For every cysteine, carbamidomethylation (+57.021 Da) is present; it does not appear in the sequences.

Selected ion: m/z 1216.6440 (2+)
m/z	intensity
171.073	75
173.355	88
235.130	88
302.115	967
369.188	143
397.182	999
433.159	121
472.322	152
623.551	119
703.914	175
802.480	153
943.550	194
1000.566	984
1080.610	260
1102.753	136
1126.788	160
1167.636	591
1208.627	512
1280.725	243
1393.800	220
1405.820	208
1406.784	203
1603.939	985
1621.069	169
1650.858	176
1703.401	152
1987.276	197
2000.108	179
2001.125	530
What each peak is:
472.322: y(4)
943.550: y(8)
1080.610: y(9)
1167.636: y(10)
1280.725: y(11)
1393.800: y(12)
1603.939: y(14)
802.480: y(14)^2
2000.108: y(18)
1000.566: y(18)^2
302.115: b(2)
433.159: b(3)
397.182: PQGN internal
Best match: [Acetyl]-MQMPQGNPLLLSHTLQELLAR
Confidence in the match: 90%
Mods: acetylation on the N-terminus; Chemical formula: C106H178N30O31S2; Intensity explained: 66%; Backbone bonds with an ion: 9 of 20; From protein: Sorting nexin-8 (SNX8, Q9Y5X2); Location: 54-74; Organism: Homo sapiens; Stretches of unproven order: M1-Q2, P4-N7, P8-L9, T14-E17, L18-R21

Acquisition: Sample source (organism): Homo sapiens. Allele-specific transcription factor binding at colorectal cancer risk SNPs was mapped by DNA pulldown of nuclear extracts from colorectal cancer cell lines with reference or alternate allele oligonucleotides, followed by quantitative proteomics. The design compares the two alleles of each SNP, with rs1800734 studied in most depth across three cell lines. Sample conditions: strain: LoVo. Protease: trypsin. For these spectra the fragmentation method was HCD.